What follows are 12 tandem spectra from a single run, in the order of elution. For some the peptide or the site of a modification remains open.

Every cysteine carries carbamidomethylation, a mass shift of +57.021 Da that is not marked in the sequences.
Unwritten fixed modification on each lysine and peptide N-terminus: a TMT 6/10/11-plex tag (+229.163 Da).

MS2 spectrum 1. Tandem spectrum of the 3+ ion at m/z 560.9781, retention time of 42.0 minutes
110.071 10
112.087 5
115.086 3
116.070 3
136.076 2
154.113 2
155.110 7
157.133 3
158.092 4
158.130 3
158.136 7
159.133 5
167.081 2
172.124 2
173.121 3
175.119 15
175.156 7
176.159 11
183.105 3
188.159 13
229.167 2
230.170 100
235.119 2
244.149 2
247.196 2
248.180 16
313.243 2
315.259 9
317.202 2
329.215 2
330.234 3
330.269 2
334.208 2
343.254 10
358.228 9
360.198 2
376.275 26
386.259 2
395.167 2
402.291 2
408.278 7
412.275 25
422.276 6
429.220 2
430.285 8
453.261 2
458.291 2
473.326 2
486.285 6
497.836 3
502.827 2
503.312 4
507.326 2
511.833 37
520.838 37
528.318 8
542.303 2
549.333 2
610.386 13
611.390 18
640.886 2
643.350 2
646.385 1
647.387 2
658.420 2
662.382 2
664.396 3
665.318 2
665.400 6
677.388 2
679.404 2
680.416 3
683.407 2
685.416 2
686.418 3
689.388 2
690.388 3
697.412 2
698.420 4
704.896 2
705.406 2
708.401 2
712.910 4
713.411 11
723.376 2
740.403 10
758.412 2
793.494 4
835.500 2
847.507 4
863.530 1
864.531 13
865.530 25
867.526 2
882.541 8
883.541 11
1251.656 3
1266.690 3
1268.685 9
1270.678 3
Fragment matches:
immonium R-NH3 112.09
y1-NH3+ 158.09
y1+ 175.12
whole tag 230.17
a1+ 330.23
b1+ 358.23
y3+ 360.20
b3++ 422.28
y4-H3PO4+ 429.22
a2+ 458.29
b2+ 486.29
precursor-H3PO4+++ 528.32
y5-H3PO4+ 542.30
y8-H3PO4++ 549.33
b8-H3PO4++ 640.89
y6-H3PO4+ 643.35
y7-H3PO4+ 740.40
Interpretation: QQKPTLS[+79.9663]GQR
Est. probability: 85%
Not ruled out: QQKPT[+79.9663]LSGQR (5%)
Same sequence; the site is what is uncertain.
Mass error: -0.1 ppm
Observed mass: 1679.912 Da

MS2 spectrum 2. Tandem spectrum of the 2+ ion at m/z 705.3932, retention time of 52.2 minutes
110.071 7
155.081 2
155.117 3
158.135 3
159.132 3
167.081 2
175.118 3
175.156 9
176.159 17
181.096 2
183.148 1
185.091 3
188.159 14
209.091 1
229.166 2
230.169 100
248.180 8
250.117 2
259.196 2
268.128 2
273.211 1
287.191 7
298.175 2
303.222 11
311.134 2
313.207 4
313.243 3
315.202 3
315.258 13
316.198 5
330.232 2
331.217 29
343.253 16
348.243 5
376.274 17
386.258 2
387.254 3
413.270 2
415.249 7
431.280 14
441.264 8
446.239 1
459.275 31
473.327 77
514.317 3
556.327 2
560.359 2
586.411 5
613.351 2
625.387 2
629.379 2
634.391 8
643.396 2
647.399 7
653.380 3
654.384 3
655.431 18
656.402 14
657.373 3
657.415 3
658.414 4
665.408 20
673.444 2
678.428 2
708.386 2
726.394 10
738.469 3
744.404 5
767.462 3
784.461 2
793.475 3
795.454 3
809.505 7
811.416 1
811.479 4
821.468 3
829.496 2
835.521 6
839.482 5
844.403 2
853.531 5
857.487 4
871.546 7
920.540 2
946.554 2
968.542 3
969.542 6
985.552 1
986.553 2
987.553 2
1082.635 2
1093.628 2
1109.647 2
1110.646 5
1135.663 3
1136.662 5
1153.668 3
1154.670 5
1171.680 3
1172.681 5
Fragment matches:
whole tag 230.17
a1+ 303.22
b1+ 331.22
y1+ 376.27
a2+ 431.28
b2-H2O+ 441.26
b2+ 459.28
y2+ 473.33
b3+ 556.33
y3+ 586.41
a4+ 629.38
y4-H3PO4+ 655.43
precursor-H3PO4++ 656.40
b4+ 657.37
b5-H3PO4+ 726.39
b6-H3PO4+ 839.48
y6-H3PO4+ 853.53
Interpretation: TQPTS[+79.9663]LPK
Est. probability: 95%
Mass error: -1.0 ppm
Observed mass: 1408.772 Da

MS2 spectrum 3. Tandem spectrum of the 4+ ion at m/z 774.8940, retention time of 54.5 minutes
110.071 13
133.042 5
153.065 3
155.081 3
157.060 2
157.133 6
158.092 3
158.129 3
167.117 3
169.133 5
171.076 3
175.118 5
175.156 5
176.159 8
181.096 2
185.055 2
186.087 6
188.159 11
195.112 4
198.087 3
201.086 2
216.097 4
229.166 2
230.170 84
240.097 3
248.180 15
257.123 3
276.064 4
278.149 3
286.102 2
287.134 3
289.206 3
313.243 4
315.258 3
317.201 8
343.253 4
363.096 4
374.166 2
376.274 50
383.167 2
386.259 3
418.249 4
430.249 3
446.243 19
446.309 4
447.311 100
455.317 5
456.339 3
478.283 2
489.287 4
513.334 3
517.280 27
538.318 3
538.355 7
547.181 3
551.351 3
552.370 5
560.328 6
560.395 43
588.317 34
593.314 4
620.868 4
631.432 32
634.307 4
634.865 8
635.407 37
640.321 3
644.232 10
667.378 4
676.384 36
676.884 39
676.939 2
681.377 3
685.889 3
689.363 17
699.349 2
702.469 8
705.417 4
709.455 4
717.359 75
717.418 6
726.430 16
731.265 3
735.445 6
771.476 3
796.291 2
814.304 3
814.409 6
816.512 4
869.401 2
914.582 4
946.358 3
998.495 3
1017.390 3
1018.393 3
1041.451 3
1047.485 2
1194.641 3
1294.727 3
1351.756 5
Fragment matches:
immonium C(cam) 133.04
NA-CO internal 158.09
PP-CO internal 167.12
NA internal 186.09
PP internal 195.11
TN-H2O internal 198.09
EA internal 201.09
TN internal 216.10
whole tag 230.17
NAA internal 257.12
CD internal 276.06
TNA internal 287.13
a1+ 289.21
b1+ 317.20
SCD internal 363.10
STNA internal 374.17
y1+ 376.27
a2+ 418.25
b2+ 446.24
y2+ 447.31
PK internal 455.32
a3+ 489.29
b3+ 517.28
PSSCD internal 547.18
PPK internal 552.37
y3+ 560.40
b4+ 588.32
y4+ 631.43
b8++ 634.87
y10++ 640.32
PPSSCD internal 644.23
b9-H3PO4++ 676.38
b9-H3PO4++ M+1 676.88
a5+ 689.36
b5-H2O+ 699.35
y5+ 702.47
b5+ 717.36
b6+ 814.41
y6+ 816.51
b9-H3PO4+ 1351.76
Interpretation: SEAAEPPKT[+79.9663]PPSSCDSTNAAIAK
Est. probability: 98%
Mass error: +0.5 ppm
Observed mass: 3095.547 Da

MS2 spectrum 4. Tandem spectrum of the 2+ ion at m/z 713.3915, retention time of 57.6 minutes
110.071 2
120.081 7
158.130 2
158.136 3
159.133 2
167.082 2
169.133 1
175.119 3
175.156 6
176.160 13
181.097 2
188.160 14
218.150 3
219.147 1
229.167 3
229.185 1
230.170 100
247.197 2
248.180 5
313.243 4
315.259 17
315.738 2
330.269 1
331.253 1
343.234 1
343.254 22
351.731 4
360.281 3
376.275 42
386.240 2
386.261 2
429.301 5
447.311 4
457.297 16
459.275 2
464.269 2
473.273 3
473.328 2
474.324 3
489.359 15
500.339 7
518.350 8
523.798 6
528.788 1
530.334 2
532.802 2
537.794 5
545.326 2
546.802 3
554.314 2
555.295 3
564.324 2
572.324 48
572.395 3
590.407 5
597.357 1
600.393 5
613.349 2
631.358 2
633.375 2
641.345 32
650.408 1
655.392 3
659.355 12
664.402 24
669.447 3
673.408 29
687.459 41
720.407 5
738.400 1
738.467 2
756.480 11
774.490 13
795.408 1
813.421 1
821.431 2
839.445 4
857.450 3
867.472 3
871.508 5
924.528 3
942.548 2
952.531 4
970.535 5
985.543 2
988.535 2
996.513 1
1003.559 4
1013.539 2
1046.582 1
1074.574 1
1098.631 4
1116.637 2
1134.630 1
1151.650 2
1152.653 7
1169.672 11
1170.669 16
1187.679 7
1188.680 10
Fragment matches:
whole tag 230.17
a1+ 315.26
b1+ 343.25
y1+ 376.28
a2+ 429.30
b2+ 457.30
y2+ 489.36
b3-H2O+ 554.31
b3-NH3+ 555.30
b3+ 572.32
y3-H2O+ 572.40
y3+ 590.41
b4-H3PO4+ 641.35
precursor-H3PO4++ 664.40
y4-H2O+ 669.45
y4+ 687.46
b5-H3PO4+ 738.40
y5-H3PO4+ 756.48
b6-H3PO4+ 839.45
y6-H3PO4+ 871.51
b7-H3PO4+ 952.53
y7-H3PO4+ 985.54
Interpretation: LNDS[+79.9663]PTLK
Est. probability: 99%
Mass error: +0.2 ppm
Observed mass: 1424.768 Da

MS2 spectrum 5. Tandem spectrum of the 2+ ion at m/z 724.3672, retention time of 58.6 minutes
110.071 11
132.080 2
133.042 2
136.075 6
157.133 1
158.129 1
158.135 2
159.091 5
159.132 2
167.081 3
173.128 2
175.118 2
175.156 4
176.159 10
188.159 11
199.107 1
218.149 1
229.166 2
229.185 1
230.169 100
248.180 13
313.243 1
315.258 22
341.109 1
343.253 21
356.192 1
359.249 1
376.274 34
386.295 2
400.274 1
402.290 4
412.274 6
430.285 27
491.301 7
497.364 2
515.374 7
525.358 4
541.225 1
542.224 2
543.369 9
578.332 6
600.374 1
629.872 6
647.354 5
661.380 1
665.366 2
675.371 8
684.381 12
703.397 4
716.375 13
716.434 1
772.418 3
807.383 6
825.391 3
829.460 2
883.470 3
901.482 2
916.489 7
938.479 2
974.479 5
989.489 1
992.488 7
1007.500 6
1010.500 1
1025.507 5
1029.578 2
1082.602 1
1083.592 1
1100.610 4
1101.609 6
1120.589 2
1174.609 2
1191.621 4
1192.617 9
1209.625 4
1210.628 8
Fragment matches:
immonium C(cam) 133.04
whole tag 230.17
a1+ 315.26
b1+ 343.25
y1-NH3+ 359.25
y1+ 376.27
a2+ 402.29
b2-H2O+ 412.27
b2+ 430.29
y2+ 491.30
a3+ 515.37
b3-H2O+ 525.36
b3+ 543.37
y3+ 578.33
y4-H3PO4+ 647.35
precursor-H3PO4++ 675.37
b4+ 703.40
b5-H3PO4+ 772.42
y5-H3PO4+ 807.38
b7-H3PO4+ 974.48
y7-H3PO4+ 1007.50
Interpretation: ISICS[+79.9663]SDK
Est. probability: 95%
Mass error: +0.2 ppm
Observed mass: 1446.720 Da

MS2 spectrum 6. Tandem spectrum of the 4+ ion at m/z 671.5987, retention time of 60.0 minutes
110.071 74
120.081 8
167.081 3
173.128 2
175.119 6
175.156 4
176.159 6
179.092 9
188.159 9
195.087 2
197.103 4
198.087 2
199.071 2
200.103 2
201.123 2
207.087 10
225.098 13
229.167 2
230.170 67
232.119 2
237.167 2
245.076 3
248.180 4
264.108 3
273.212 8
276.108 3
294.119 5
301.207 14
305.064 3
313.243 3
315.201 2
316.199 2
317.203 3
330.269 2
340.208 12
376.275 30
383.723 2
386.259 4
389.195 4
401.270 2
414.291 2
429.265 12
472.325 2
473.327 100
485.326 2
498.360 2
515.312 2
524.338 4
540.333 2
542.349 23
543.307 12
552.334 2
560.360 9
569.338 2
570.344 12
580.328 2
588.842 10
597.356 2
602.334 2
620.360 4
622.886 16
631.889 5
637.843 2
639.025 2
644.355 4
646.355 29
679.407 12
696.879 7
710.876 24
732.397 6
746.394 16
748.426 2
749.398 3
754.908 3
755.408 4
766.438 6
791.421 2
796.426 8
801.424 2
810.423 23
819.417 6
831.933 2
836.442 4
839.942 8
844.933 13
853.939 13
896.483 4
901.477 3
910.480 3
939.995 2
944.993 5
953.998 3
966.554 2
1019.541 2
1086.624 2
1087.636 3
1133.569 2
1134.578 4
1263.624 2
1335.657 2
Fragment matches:
immonium H 110.07
immonium F 120.08
SL-CO internal 173.13
SH-CO internal 197.10
AQ internal 200.10
SL internal 201.12
SH-H2O internal 207.09
SH internal 225.10
whole tag 230.17
y2++ 237.17
DE internal 245.08
a1+ 273.21
b1+ 301.21
HS[+79.9663] internal 305.06
y4-H3PO4++ 340.21
y1+ 376.28
y5-H3PO4++ 383.72
y4++ 389.20
a2+ 401.27
b2+ 429.27
y2+ 473.33
a3+ 515.31
y3-H3PO4+ 542.35
b3+ 543.31
b6-NH3++ 580.33
b6++ 588.84
KDE internal 602.33
FKD internal 620.36
b7-NH3++ 637.84
b7++ 646.36
y4-H3PO4+ 679.41
b8++ 710.88
b9++ 746.39
EFKD internal 749.40
y5-H3PO4+ 766.44
a5+ 791.42
b10++ 810.42
b5+ 819.42
b11-H2O++ 844.93
b11++ 853.94
b12-H2O++ 901.48
b12++ 910.48
b13-H2O++ 944.99
b13++ 954.00
y7-H3PO4+ 966.55
y9+ 1263.62
Interpretation: AQNEFKDEAQSLSHS[+79.9663]PK
Est. probability: 99%
Mass error: +1.3 ppm
Observed mass: 2682.366 Da

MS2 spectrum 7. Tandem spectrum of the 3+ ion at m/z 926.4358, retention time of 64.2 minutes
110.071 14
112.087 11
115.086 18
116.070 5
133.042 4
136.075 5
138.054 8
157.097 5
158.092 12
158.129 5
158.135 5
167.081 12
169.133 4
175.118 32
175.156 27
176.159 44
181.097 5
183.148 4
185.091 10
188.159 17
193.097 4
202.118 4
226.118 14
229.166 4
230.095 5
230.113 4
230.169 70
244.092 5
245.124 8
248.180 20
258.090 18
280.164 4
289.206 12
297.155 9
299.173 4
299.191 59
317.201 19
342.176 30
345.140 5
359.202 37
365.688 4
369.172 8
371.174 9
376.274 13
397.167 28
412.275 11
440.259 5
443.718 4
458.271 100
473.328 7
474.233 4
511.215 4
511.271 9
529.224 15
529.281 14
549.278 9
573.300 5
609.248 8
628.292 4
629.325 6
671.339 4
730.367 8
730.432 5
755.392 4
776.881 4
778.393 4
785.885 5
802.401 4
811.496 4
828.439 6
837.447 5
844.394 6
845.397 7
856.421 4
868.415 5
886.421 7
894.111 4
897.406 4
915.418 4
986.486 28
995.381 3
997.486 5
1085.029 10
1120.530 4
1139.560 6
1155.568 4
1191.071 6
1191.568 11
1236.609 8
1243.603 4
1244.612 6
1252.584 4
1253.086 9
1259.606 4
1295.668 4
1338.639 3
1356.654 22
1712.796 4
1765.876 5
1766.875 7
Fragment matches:
immonium R-NH3 112.09
immonium C(cam) 133.04
y1-NH3+ 158.09
y1+ 175.12
whole tag 230.17
y2-NH3+ 245.12
PQA internal 297.16
y3-NH3+ 342.18
TQD internal 345.14
y3+ 359.20
a1+ 369.17
LPC internal 371.17
b1+ 397.17
y4-H2O+ 440.26
y4+ 458.27
b3-H3PO4+ 511.27
PSTQD internal 529.22
y5+ 573.30
b3+ 609.25
PSTQDV internal 628.29
y7+ 802.40
y9+ 986.49
b6-NH3+ 995.38
y19++ 1085.03
y21++ 1191.07
y21++ M+1 1191.57
y11+ 1259.61
y12-H2O+ 1338.64
y12+ 1356.65
y16+ 1765.88
y16+ M+1 1766.88
Interpretation: S[+79.9663]PDSCRPQALPCLPSTQDVPSR
Est. probability: 99%
Mass error: -0.8 ppm
Observed mass: 2776.286 Da

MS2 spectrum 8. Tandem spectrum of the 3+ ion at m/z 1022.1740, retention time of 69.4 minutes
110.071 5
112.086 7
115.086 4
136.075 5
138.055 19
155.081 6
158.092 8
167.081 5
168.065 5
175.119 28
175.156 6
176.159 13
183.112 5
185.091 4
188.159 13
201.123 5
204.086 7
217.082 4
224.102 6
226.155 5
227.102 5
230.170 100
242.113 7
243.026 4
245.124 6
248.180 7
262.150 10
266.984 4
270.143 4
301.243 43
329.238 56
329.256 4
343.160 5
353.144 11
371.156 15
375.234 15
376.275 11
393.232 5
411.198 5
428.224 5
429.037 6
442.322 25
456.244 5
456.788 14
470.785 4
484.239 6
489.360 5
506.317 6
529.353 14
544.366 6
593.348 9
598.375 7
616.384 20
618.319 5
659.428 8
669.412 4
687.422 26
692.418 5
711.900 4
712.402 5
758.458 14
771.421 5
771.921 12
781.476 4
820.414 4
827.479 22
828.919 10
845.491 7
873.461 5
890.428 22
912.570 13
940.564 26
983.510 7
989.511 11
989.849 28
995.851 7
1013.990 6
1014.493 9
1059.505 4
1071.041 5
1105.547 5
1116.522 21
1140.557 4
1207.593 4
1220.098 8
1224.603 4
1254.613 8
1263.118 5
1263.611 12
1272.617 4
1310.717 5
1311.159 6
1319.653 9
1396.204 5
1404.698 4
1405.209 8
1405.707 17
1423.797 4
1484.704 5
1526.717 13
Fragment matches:
immonium R-NH3 112.09
PG internal 155.08
y1-NH3+ 158.09
PS-H2O internal 167.08
y1+ 175.12
LS-H2O internal 183.11
PS internal 185.09
LS internal 201.12
SE internal 217.08
PGS-H2O internal 224.10
PE internal 227.10
whole tag 230.17
PGS internal 242.11
y2-NH3+ 245.12
y2+ 262.15
a1+ 301.24
b1+ 329.24
PGSE internal 371.16
y3+ 375.23
PSSR internal 428.22
b2+ 442.32
PGSEL internal 484.24
b3+ 529.35
b4-H2O+ 598.38
b4+ 616.38
y6+ 618.32
a5+ 659.43
b5-H2O+ 669.41
b5+ 687.42
b6+ 758.46
b7-H3PO4+ 827.48
y16++ 828.92
y9+ 890.43
b8-H3PO4+ 940.56
precursor-H3PO4+++ 989.51
precursor-H3PO4+++ M+1 989.85
y20++ 1013.99
y20++ M+1 1014.49
y11+ 1116.52
y23-H3PO4++ 1140.56
y12-H2O+ 1254.61
y26-H3PO4++ 1263.12
y26-H3PO4++ M+1 1263.61
y12+ 1272.62
b12-H3PO4+ 1310.72
y27-H3PO4++ 1319.65
b13-H3PO4+ 1423.80
y15-NH3+ 1526.72
Interpretation: VLSSAAS[+79.9663]LPGSELPSSRPEGSQGGELSR
Est. probability: 75%
Not ruled out: VLSSAASLPGS[+79.9663]ELPSSRPEGSQGGELSR (25%)
Same sequence; the site is what is uncertain.
Observed mass: 3063.500 Da

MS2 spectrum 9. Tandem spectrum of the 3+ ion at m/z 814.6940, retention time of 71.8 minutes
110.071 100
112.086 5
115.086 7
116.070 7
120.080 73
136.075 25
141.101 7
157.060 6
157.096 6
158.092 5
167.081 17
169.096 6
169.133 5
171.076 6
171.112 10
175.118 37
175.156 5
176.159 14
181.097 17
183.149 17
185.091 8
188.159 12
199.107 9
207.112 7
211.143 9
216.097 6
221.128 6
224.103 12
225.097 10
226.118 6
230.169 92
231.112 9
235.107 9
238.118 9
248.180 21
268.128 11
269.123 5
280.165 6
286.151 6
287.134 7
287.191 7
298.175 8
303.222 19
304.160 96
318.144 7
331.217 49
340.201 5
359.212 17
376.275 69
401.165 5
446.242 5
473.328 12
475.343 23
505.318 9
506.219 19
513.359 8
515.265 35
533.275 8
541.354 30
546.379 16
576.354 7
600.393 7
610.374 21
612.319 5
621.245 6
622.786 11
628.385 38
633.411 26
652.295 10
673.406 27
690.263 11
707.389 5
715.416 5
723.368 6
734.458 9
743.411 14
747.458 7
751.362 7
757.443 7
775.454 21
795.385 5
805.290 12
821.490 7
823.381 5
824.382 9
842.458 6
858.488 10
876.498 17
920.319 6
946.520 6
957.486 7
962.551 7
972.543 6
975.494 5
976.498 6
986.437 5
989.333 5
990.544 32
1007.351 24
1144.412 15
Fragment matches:
immonium H 110.07
immonium R-NH3 112.09
immonium F 120.08
y1-NH3+ 158.09
y1+ 175.12
PL-CO internal 183.15
SF-CO internal 207.11
PL internal 211.14
TN internal 216.10
HS internal 225.10
whole tag 230.17
SF internal 235.11
PLS-H2O internal 280.17
y2-H2O+ 286.15
y2-NH3+ 287.13
PLS internal 298.18
a1+ 303.22
y2+ 304.16
b1+ 331.22
y4+ 506.22
a3+ 513.36
b3+ 541.35
a4+ 600.39
b4-H2O+ 610.37
y5+ 621.25
b4+ 628.39
y6-H3PO4+ 690.26
a5+ 747.46
b5-H2O+ 757.44
b5+ 775.45
y7-H3PO4+ 805.29
b6-H2O+ 858.49
b6+ 876.50
y8-H3PO4+ 920.32
a7+ 962.55
b7+ 990.54
y9-H3PO4+ 1007.35
y10-H3PO4+ 1144.41
Interpretation: TPLSFTNPLHSDDS[+79.9663]DSDER
Est. probability: 99%
Mass error: +0.6 ppm
Observed mass: 2441.060 Da

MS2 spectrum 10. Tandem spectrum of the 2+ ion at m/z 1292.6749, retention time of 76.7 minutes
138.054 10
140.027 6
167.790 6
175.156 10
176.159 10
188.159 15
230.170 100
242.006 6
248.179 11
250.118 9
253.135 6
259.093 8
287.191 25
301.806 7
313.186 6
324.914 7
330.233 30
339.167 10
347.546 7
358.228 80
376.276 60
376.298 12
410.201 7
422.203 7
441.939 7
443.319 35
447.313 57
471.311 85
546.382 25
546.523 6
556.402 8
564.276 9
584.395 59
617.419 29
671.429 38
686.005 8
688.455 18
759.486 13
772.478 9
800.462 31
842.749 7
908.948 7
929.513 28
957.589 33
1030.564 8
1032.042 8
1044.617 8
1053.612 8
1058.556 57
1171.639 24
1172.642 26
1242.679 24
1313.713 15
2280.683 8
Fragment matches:
whole tag 230.17
EE internal 259.09
b1+ 287.19
AAAV internal 313.19
a2+ 330.23
b2+ 358.23
y1+ 376.28
a3+ 443.32
y2+ 447.31
b3+ 471.31
y3+ 546.38
a4+ 556.40
b4+ 584.40
y4+ 617.42
b5+ 671.43
y5+ 688.46
y6+ 759.49
a6+ 772.48
b6+ 800.46
b7+ 929.51
y8+ 957.59
a8+ 1030.56
b8+ 1058.56
b9+ 1171.64
b9+ M+1 1172.64
b10+ 1242.68
b11+ 1313.71
Interpretation: GAILSEEELAAM[+15.9949]S[+79.9663]PTAAAVAK
Est. probability: 98%
Mass error: +3.1 ppm
Observed mass: 2583.335 Da

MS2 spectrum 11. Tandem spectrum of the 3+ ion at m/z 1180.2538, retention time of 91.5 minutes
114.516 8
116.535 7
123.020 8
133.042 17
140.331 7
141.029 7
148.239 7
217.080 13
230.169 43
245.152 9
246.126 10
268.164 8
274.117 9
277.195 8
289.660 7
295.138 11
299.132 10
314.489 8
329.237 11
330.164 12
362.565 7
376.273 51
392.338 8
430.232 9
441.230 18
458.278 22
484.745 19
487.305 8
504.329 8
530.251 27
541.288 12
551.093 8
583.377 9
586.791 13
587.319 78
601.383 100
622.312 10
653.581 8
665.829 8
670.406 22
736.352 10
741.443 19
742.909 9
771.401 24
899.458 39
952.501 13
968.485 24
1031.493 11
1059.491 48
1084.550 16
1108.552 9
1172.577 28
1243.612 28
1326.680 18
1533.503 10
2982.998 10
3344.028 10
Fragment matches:
immonium C(cam) 133.04
SE internal 217.08
whole tag 230.17
b1+ 329.24
ISE internal 330.16
y1+ 376.27
b2+ 458.28
y2-NH3+ 487.31
y2+ 504.33
y3-H2O+ 583.38
b3+ 587.32
y3+ 601.38
y4-H3PO4+ 670.41
y5-H3PO4+ 741.44
b5+ 771.40
b6+ 899.46
a7+ 1031.49
b7+ 1059.49
y8-H3PO4+ 1084.55
b8+ 1172.58
b9+ 1243.61
y10-H3PO4+ 1326.68
Interpretation: VEEPSQCLASGTAISELIIEDNNAS[+79.9663]PQK
Est. probability: 99%
Mass error: +2.3 ppm
Observed mass: 3537.740 Da

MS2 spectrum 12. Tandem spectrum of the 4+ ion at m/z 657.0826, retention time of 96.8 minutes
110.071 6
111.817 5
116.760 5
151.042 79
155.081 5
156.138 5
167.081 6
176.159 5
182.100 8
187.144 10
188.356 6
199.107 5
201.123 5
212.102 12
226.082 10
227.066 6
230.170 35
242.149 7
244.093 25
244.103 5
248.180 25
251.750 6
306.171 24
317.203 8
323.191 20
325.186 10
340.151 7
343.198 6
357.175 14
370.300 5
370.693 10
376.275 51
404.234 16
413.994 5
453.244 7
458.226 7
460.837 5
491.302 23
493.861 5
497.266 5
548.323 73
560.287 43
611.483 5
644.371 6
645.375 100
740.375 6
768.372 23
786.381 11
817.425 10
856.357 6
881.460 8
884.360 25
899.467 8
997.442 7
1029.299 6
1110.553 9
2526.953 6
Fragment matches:
PG internal 155.08
whole tag 230.17
LQ internal 242.15
QD internal 244.09
b1+ 317.20
y4++ 323.19
LQT-H2O internal 325.19
LQT internal 343.20
LQD internal 357.18
y1+ 376.28
b2+ 404.23
TLQD internal 458.23
y2+ 491.30
y3+ 548.32
b4-H3PO4+ 560.29
y4+ 645.38
b6-H3PO4+ 786.38
y6+ 817.43
b6+ 884.36
b7-H3PO4+ 899.47
b7+ 997.44
Interpretation: SSSS[+79.9663]PELQTLQDILGDPGDK
Est. probability: 65%
Not ruled out: SSS[+79.9663]SPELQTLQDILGDPGDK (35%)
Same sequence; the site is what is uncertain.
Observed mass: 2624.301 Da

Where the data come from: The origin of the sample is Homo sapiens. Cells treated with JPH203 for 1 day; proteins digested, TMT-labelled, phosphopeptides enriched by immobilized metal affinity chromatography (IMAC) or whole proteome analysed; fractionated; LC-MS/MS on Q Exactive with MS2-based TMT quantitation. Sample conditions: strain: KKU-100; material: biliary tract cancer cells; extract: IMAC phosphopeptide enrichment. Enzyme: trypsin. Data were collected on Q Exactive.